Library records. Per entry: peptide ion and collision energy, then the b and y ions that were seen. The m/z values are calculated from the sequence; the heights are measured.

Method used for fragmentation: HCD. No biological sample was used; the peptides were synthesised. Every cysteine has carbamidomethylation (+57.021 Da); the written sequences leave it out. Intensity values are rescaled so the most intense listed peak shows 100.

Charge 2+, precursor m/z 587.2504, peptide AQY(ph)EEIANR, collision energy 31
productMz=974.398 height=100 label=y7
productMz=814.302 height=1 label=b6
productMz=731.368 height=36 label=y6
productMz=701.218 height=7 label=b5
productMz=602.326 height=28 label=y5
productMz=572.175 height=6 label=b4
productMz=551.732 height=9 label=y8 2+
productMz=473.283 height=29 label=y4
productMz=443.133 height=18 label=b3
productMz=360.199 height=51 label=y3
productMz=289.162 height=14 label=y2
productMz=200.103 height=40 label=b2
productMz=175.119 height=11 label=y1

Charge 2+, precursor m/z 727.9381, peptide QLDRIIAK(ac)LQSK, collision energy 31
productMz=1308.763 height=29 label=b11
productMz=1221.731 height=76 label=b10
productMz=1093.673 height=91 label=b9
productMz=980.589 height=100 label=b8
productMz=829.514 height=6 label=y7
productMz=810.483 height=53 label=b7
productMz=739.446 height=39 label=b6
productMz=716.430 height=28 label=y6
productMz=645.393 height=20 label=y5
productMz=626.362 height=5 label=b5
productMz=549.853 height=32 label=y9 2+
productMz=547.340 height=6 label=b9 2+
productMz=513.278 height=5 label=b4
productMz=490.798 height=62 label=b8 2+
productMz=475.287 height=43 label=y4
productMz=362.203 height=24 label=y3
productMz=242.150 height=23 label=b2
productMz=234.145 height=74 label=y2
productMz=147.113 height=30 label=y1

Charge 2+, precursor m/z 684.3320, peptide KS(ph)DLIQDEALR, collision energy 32
productMz=1239.562 height=13 label=y10
productMz=1072.563 height=64 label=y9
productMz=957.536 height=51 label=y8
productMz=880.381 height=4 label=b7
productMz=844.452 height=67 label=y7
productMz=765.354 height=3 label=b6
productMz=731.368 height=100 label=y6
productMz=637.296 height=4 label=b5
productMz=603.310 height=33 label=y5
productMz=524.212 height=3 label=b4
productMz=488.283 height=53 label=y4
productMz=411.128 height=7 label=b3
productMz=359.240 height=18 label=y3
productMz=296.101 height=9 label=b2
productMz=288.203 height=5 label=y2
productMz=175.119 height=25 label=y1

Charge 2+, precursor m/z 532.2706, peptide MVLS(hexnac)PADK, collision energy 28
productMz=932.494 height=4 label=y7
productMz=833.425 height=19 label=y6
productMz=720.341 height=6 label=y5
productMz=430.230 height=100 label=y4
productMz=344.200 height=8 label=b3
productMz=333.177 height=1 label=y3
productMz=262.140 height=5 label=y2
productMz=231.116 height=43 label=b2
productMz=147.113 height=1 label=y1

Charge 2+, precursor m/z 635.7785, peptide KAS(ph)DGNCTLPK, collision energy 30
productMz=1142.455 height=3 label=y10
productMz=1071.418 height=7 label=y9
productMz=1027.391 height=24 label=b9
productMz=914.307 height=5 label=b8
productMz=904.419 height=15 label=y8
productMz=813.260 height=2 label=b7
productMz=789.392 height=15 label=y7
productMz=732.371 height=2 label=y6
productMz=653.229 height=3 label=b6
productMz=618.328 height=2 label=y5
productMz=482.165 height=8 label=b4
productMz=458.297 height=3 label=y4
productMz=367.138 height=1 label=b3
productMz=357.250 height=7 label=y3
productMz=244.166 height=100 label=y2
productMz=200.139 height=16 label=b2
productMz=147.113 height=6 label=y1

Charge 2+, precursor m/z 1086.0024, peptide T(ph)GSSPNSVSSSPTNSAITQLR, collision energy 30
productMz=1758.898 height=4 label=y17
productMz=1547.802 height=10 label=y15
productMz=1460.770 height=17 label=y14
productMz=1361.702 height=100 label=y13
productMz=1274.670 height=33 label=y12
productMz=1187.638 height=33 label=y11
productMz=1100.606 height=87 label=y10
productMz=1003.553 height=4 label=y9
productMz=995.495 height=2 label=y20 2+
productMz=923.469 height=36 label=y18 2+
productMz=902.505 height=6 label=y8
productMz=879.953 height=59 label=y17 2+
productMz=810.303 height=2 label=b8
productMz=788.462 height=10 label=y7
productMz=701.430 height=10 label=y6
productMz=630.393 height=13 label=y5
productMz=517.309 height=29 label=y4
productMz=416.262 height=9 label=y3
productMz=288.203 height=8 label=y2
productMz=175.119 height=10 label=y1

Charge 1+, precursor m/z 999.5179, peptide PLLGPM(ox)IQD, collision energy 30
productMz=866.480 height=32 label=b8
productMz=789.381 height=38 label=y7
productMz=738.422 height=41 label=b7
productMz=676.297 height=64 label=y6
productMz=625.338 height=57 label=b6
productMz=619.276 height=100 label=y5
productMz=381.250 height=21 label=b4
productMz=375.187 height=15 label=y3
productMz=324.228 height=22 label=b3
productMz=262.103 height=16 label=y2
productMz=211.144 height=31 label=b2

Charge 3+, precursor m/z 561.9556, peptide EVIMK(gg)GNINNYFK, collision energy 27
productMz=1211.617 height=10 label=y9
productMz=969.479 height=56 label=y8
productMz=912.457 height=14 label=y7
productMz=798.414 height=36 label=y6
productMz=728.374 height=58 label=y11 2+
productMz=685.330 height=74 label=y5
productMz=671.832 height=100 label=y10 2+
productMz=606.312 height=55 label=y9 2+
productMz=571.287 height=24 label=y4
productMz=557.290 height=10 label=b9 2+
productMz=457.245 height=12 label=y3
productMz=342.202 height=5 label=b3
productMz=294.181 height=22 label=y2
productMz=229.118 height=26 label=b2
productMz=147.113 height=23 label=y1

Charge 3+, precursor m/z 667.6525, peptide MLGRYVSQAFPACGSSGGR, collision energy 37
productMz=1153.582 height=11 label=b10
productMz=1006.514 height=31 label=b9
productMz=995.436 height=5 label=y10
productMz=935.477 height=20 label=b8
productMz=848.368 height=100 label=y9
productMz=807.418 height=8 label=b7
productMz=751.315 height=24 label=y8
productMz=720.386 height=9 label=b6
productMz=680.278 height=36 label=y7
productMz=621.318 height=5 label=b5
productMz=520.247 height=17 label=y6
productMz=463.226 height=7 label=y5
productMz=458.254 height=4 label=b4
productMz=424.688 height=12 label=y9 2+
productMz=376.194 height=4 label=y4
productMz=245.132 height=4 label=b2
productMz=175.119 height=15 label=y1

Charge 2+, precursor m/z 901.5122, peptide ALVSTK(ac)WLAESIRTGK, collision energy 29
productMz=1518.828 height=25 label=y13
productMz=1431.795 height=21 label=y12
productMz=1330.748 height=23 label=y11
productMz=1160.642 height=94 label=y10
productMz=974.563 height=93 label=y9
productMz=861.479 height=100 label=y8
productMz=828.461 height=11 label=b7
productMz=809.452 height=31 label=y14 2+
productMz=790.442 height=34 label=y7
productMz=759.917 height=34 label=y13 2+
productMz=716.401 height=10 label=y12 2+
productMz=665.878 height=10 label=y11 2+
productMz=661.399 height=51 label=y6
productMz=642.382 height=8 label=b6
productMz=461.283 height=25 label=y4
productMz=371.229 height=7 label=b4
productMz=284.197 height=35 label=b3
productMz=185.128 height=57 label=b2